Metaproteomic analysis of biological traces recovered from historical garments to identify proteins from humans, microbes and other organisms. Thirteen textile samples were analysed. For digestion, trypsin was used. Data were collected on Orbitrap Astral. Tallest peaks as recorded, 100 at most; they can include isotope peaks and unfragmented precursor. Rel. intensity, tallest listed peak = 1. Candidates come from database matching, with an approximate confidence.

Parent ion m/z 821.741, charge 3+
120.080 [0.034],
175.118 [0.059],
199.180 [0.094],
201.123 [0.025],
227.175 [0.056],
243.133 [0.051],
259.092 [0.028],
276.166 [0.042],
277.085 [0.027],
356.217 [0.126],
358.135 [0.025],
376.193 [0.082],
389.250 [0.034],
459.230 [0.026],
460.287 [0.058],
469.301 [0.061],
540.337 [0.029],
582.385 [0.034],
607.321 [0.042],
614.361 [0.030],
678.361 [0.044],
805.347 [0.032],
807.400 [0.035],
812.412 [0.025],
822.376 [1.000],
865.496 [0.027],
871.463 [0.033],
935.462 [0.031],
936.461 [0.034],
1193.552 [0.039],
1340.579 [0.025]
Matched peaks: 175.118 = y1, 276.166 = y2, 389.250 = y3, 460.287 = y4, 607.321 = y5, 678.361 = y6, 807.400 = y7, 935.462 = y8, 1193.552 = y10, 1340.579 = y11, 227.175 = b2, 356.217 = b3, 469.301 = b4, 582.385 = b5, 614.361 = y6-CH4SO, 871.463 = y8-CH4SO, 459.230 = y8-H2O++, 199.180 = a2, 243.133 = internal LE, 259.092 = internal EE, 277.085 = internal M[Oxidation]E, 358.135 = internal QND, 936.461 = y8 iso1
Peptide candidates:
  ILELLAQNDIM[Oxidation]EEQEAM[Oxidation]ALTR	0.99
PTMs: oxidation on M11 and oxidation on M17
Calculated mass: 2462.2033 Da
Share of listed intensity explained: 45%
Bond coverage: 14 of 20
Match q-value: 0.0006
Neutral mass: 2462.201 Da